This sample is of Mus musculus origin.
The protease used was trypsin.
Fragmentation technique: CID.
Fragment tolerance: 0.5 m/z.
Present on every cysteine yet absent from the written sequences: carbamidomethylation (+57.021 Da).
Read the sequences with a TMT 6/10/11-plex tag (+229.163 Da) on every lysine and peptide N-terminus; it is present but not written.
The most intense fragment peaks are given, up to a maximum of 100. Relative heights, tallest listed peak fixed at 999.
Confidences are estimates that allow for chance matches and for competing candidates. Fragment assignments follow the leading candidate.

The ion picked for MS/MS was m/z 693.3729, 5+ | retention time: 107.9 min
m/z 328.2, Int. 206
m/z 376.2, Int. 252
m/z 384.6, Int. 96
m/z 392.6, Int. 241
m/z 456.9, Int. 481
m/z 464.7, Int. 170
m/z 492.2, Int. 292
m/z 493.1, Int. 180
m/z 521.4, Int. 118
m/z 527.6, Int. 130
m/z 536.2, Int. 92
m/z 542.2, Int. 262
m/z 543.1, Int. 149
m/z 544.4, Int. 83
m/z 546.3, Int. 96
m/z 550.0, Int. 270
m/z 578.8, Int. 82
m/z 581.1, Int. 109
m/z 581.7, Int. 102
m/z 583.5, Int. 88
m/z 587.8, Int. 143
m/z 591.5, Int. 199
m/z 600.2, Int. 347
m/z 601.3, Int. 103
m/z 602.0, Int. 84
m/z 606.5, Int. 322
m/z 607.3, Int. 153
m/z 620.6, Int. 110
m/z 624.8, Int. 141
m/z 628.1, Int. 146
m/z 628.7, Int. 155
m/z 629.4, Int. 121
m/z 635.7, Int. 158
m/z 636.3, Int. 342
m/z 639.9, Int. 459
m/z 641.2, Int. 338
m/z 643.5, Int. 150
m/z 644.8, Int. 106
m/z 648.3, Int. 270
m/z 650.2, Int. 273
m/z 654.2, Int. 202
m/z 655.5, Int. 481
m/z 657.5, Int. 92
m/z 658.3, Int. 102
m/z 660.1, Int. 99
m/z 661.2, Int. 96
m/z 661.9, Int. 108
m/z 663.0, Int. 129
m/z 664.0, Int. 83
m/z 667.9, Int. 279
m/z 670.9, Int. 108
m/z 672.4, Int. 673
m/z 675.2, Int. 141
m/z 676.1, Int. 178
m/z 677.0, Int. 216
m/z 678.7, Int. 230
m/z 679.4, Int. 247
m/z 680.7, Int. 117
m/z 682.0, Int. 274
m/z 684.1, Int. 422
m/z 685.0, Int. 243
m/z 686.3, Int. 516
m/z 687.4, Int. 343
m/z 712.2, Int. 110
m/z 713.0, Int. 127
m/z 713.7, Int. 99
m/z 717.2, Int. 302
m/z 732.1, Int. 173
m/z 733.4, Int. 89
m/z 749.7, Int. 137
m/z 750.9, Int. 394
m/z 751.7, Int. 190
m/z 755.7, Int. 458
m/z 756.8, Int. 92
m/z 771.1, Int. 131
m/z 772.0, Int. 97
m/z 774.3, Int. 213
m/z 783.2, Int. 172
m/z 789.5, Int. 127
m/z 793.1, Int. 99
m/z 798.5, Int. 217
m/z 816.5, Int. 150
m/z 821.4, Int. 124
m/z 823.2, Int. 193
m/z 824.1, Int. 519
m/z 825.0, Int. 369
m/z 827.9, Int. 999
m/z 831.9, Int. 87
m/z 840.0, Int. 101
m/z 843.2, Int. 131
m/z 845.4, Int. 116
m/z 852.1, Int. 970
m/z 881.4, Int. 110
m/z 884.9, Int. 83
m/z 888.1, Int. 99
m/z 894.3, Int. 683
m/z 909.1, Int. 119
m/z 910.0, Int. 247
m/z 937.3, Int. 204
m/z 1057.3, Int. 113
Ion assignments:
* 376.2 = y1
* 639.9 = y15^3+
* 655.5 = b5
* 686.3 = y10^2+
* 750.9 = y11^2+
* 755.7 = y18^3+
* 827.9 = y20^3+
* 852.1 = b15^2+
* 894.3 = y22^3+
Candidates, best first:
1. AIGALQEASEAYLVGLFEDTNLCAIHAK, probability 99%
Formula: C149[13C]8H250N36[15N]2O47S; Calculated mass: 3461.8270 Da; Precursor mass error: +0.3 ppm; Intensity explained: 24%; Cleavages seen: 9 of 27; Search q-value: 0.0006; Order not shown by the fragments: A1-L5, E7-A8, S9-E10, A11-L13, V14-G15, L16-F17, D19-A27